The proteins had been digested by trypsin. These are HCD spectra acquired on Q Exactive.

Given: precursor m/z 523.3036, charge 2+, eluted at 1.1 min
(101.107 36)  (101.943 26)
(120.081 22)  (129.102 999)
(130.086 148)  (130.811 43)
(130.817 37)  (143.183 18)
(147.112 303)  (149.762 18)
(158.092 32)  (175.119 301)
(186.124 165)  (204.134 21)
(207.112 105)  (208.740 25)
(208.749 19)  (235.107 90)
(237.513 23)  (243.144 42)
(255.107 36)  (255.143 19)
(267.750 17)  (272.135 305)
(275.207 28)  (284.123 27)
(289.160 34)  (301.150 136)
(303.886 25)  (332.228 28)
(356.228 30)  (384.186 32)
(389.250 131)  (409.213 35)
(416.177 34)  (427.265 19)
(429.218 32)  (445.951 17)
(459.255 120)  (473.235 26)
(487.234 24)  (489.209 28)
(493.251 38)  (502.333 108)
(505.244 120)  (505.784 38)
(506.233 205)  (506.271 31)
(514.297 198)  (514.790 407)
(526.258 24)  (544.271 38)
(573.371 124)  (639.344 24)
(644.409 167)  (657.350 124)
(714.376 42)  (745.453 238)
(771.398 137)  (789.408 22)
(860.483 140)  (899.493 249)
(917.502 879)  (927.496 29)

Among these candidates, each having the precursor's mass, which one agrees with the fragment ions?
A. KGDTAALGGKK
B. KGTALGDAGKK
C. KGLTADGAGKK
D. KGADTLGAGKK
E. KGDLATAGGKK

Choice A (KGDTAALGGKK). The b and y ion matches total 19 for A, 10 for B, 10 for C, 12 for D and 15 for E.

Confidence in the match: 99%
Fragment matches: 101.107 a_1, 129.102 y_1-H2O, 130.086 y_1-NH3, 147.112 y_1, 186.124 b_2, 243.144 internal-GGK, 275.207 y_2, 284.123 b_3-NH3, 301.150 b_3, 332.228 y_3, 356.228 internal-LGGK, 384.186 b_4-H2O, 389.250 y_4, 459.255 y_10++, 473.235 b_5, 502.333 y_5, 514.297 p-H2O++, 514.790 p-NH3++, 526.258 b_6-H2O, 544.271 b_6, 573.371 y_6, 639.344 b_7-H2O, 644.409 y_7, 657.350 b_7, 714.376 b_8, 745.453 y_8, 771.398 b_9, 860.483 y_9, 899.493 b_10, 917.502 y_10